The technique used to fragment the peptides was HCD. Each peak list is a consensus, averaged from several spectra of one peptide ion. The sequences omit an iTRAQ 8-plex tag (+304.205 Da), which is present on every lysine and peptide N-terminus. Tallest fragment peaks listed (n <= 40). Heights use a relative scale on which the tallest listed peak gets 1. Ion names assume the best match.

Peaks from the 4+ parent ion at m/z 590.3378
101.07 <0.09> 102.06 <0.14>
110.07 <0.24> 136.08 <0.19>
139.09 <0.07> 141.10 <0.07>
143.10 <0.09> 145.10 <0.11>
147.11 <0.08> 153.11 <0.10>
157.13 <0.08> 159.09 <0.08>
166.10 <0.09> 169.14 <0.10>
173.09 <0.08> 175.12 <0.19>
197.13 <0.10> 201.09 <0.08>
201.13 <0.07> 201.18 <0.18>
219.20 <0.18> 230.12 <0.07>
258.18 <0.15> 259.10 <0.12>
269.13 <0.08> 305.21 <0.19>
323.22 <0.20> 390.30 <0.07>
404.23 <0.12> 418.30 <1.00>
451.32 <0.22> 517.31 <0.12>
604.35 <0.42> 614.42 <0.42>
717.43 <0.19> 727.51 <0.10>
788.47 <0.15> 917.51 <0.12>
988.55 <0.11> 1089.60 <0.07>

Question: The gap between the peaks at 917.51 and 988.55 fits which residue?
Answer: gap=71.04; residue=alanine (A); residue mass=71.04

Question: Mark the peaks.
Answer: 175.12 [y1+ +R]; 404.23 [y3+ +TQ]; 517.31 [y4+ +L]; 604.35 [y5+ +S]; 717.43 [y6+ +I]; 788.47 [y7+ +A]; 917.51 [y8+ +E]; 988.55 [y9+ +A]; 1089.60 [y10+ +T]; 418.30 [b1+ +I]; 614.42 [b3+ +PV]; 727.51 [b4+ +I]; 390.30 [a1+]; 145.10 [internal AT-CO]; 169.14 [internal PV-CO]; 173.09 [internal AT]; 197.13 [internal PV]; 201.09 [internal AE]; 201.13 [internal IS]; 230.12 [internal TQ]; 101.07 [Imm-Q]; 102.06 [Imm-E]; 305.21 [tag ion]

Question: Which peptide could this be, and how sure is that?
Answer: IPVIAGTGANATAEAISLTQR
Assignment confidence: 99%
Other candidates: n/a

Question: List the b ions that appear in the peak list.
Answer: b1, b3 and b4.

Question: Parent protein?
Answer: 4-hydroxy-tetrahydrodipicolinate synthase (dapA, P0A6L2), residues 71 to 91.